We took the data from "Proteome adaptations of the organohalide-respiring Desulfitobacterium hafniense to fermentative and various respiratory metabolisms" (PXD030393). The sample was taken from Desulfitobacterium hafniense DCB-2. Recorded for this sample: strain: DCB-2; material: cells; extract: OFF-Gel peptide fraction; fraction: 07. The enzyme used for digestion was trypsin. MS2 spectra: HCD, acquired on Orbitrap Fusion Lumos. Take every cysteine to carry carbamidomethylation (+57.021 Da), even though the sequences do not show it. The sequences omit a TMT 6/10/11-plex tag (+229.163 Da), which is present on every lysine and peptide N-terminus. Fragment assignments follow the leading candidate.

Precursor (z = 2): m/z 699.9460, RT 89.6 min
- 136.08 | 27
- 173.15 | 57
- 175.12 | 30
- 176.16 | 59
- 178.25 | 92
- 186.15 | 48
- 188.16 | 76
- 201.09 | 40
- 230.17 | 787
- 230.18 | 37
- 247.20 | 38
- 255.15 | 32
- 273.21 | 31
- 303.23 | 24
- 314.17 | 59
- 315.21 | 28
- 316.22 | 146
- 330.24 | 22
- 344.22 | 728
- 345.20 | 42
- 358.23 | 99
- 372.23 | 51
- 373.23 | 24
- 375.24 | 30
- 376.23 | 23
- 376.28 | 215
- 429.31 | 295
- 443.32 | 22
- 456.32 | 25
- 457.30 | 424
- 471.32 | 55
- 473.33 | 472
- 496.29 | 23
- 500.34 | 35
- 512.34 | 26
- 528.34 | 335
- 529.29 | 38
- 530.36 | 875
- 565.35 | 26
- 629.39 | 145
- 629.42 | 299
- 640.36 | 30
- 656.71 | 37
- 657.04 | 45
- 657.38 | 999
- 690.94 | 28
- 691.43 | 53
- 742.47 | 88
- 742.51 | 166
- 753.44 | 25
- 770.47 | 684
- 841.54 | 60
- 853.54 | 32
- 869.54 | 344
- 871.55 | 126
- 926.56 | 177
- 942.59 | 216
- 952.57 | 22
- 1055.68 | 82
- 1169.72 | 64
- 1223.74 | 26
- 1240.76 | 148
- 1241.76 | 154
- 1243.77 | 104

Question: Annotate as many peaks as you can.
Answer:
* 201.09 = AE internal
* 230.17 = cleaved tag
* 314.17 = IAE internal
* 316.22 = a1
* 344.22 = b1
* 376.28 = y1
* 429.31 = a2
* 457.30 = b2
* 473.33 = y2
* 500.34 = a3
* 512.34 = y3-H2O
* 528.34 = b3
* 530.36 = y3
* 629.39 = a4
* 629.42 = y4
* 640.36 = b4-NH3
* 657.38 = b4
* 690.94 = prec-H2O 2+
* 691.43 = prec-NH3 2+
* 742.47 = a5
* 742.51 = y5
* 753.44 = b5-NH3
* 770.47 = b5
* 841.54 = a6
* 853.54 = y6-H2O
* 869.54 = b6
* 871.55 = y6
* 926.56 = b7
* 942.59 = y7
* 1055.68 = y8

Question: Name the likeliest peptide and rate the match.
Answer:
- NIAELVGPK, firm